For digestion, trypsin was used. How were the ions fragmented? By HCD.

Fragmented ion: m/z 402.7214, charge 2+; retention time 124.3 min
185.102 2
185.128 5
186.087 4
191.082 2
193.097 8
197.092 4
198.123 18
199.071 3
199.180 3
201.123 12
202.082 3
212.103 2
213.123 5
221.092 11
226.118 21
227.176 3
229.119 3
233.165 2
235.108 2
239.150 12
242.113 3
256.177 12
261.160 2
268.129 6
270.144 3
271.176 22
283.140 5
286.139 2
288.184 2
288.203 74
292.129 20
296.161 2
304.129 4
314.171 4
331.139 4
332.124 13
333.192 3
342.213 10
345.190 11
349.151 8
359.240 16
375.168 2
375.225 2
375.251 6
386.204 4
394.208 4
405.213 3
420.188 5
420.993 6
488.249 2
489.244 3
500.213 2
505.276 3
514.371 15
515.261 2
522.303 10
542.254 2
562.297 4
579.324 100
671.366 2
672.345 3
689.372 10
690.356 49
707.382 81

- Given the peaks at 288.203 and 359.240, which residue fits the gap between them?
  Measured gap 71.037 versus residue mass 71.037: a match to alanine (A).

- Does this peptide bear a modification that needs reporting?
  No, none.

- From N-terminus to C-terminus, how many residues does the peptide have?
  It contains 7 residues.

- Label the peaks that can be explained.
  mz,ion
288.203,y2 +IR
359.240,y3 +A
522.303,y4 +Y
579.324,y5 +G
707.382,y6 +Q
226.118,b2 +PQ
283.140,b3 +G
271.176,y2-NH3
342.213,y3-NH3
505.276,y4-NH3
562.297,y5-NH3
690.356,y6-NH3
500.213,b5-NH3
198.123,a2
394.208,p-NH3++
185.128,AI internal
186.087,QG internal
193.097,GY-CO internal
221.092,GY internal
235.108,YA internal
292.129,GYA internal
349.151,QGY internal
405.213,GYAI internal
420.188,QGYA internal

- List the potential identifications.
  PQGYAIR
Confidence: high

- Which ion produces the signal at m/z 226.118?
  m/z 226.118 corresponds to b2, i.e. the first 2 residues (PQ), charge 1+.

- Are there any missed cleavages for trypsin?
  There are none.

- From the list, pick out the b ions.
  b2 and b3.

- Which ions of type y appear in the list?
  y2, y3, y4, y5 and y6.